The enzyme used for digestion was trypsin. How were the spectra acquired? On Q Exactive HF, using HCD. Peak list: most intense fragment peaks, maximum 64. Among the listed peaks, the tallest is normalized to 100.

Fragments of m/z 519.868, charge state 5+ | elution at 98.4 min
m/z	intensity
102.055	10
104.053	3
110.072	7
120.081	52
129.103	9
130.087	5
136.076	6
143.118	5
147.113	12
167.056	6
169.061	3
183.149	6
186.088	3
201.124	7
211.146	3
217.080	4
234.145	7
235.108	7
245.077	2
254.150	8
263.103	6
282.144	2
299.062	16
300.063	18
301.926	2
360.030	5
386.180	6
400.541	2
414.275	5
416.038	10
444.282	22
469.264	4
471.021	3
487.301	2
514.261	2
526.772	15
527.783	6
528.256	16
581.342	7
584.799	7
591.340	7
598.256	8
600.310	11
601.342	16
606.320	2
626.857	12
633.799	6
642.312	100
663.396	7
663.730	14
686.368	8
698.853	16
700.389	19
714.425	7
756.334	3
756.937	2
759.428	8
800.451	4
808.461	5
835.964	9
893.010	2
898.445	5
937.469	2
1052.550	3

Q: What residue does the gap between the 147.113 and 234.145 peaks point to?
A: The observed gap, 87.032, agrees with the residue mass of serine (S), 87.032.

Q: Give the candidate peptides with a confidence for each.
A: NRDPDGRMLLDIFDENLHPLSK (prob. 0.99)

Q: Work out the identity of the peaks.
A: 642.312 b11(2+), 120.081 F immonium, 444.282 y4, 698.853 b12(2+), 528.256 b9(2+), 526.772 y9(2+), 147.113 y1, 600.310 y10(2+), 102.055 E immonium, 129.103 y1-18, 598.256 b5, 235.108 internal FD-28, 584.799 b10(2+), 234.145 y2, 110.072 H immonium, 201.124 internal LS, 581.342 y5, 183.149 internal PL-28, 386.180 b3, 263.103 internal FD, 633.799 b11-17(2+), 808.461 y7, 130.087 y1-17, 469.264 y8(2+), 104.053 M immonium, 211.146 internal PL, 400.541 y10(3+), 245.077 internal DE

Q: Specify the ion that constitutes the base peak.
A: m/z 642.312 is assigned as b11(2+), that is, the first 11 residues (NRDPDGRMLLD), charge 2+.

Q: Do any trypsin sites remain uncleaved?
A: Missed cleavages: 2; C-terminal to R2 and R7.